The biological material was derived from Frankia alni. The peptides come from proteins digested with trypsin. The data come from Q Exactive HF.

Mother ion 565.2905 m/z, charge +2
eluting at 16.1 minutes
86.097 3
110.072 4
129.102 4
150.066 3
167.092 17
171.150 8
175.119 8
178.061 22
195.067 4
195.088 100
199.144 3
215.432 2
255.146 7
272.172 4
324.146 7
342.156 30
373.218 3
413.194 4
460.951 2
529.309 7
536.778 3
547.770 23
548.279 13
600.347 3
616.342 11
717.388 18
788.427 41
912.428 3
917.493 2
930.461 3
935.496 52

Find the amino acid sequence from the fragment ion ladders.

Given a precursor m/z of 565.2905 and a charge of 2+, the neutral mass equals 1128.566 Da.

Series: y; read from: C-terminus; start: water plus a proton (19.018):
y1 175.119: +156.101 = R
y2 272.172: +97.053 = P
y3 373.218: +101.046 = T
y(n) 529.309: +156.091 = possibly R, or G + V (order not shown)
y(n) 616.342: +87.033 = S
y(n) 717.388: +101.046 = T
y(n) 788.427: +71.039 = A
y(n) 935.496: +147.069 = F
Taking the last y ion from MH+ leaves 194.08 = possibly G + H (order not shown)

Series: b; read from: N-terminus; start: a proton (1.007):
b2 195.088: +194.081 = possibly G + H (order not shown)
b3 342.156: +147.068 = F
b4 413.194: +71.038 = A

Result: <194.081>FATS<156.091>TPR, incomplete where a mass is shown.

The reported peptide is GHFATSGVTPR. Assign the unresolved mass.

194.081 Da is GH, whose residues add up to 194.080.
156.091 Da is GV, whose residues add up to 156.090.
Calculated mass 1128.568 Da; observed 1128.566 Da.

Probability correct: 99%
Ions assigned:
110.072 imm. H
167.092 a2
175.119 y1
195.088 b2
255.146 y2-NH3
272.172 y2
324.146 b3-H2O
342.156 b3
373.218 y3
413.194 b4
529.309 y5
536.778 y10²⁺
616.342 y6
717.388 y7
788.427 y8
917.493 y9-H2O
935.496 y9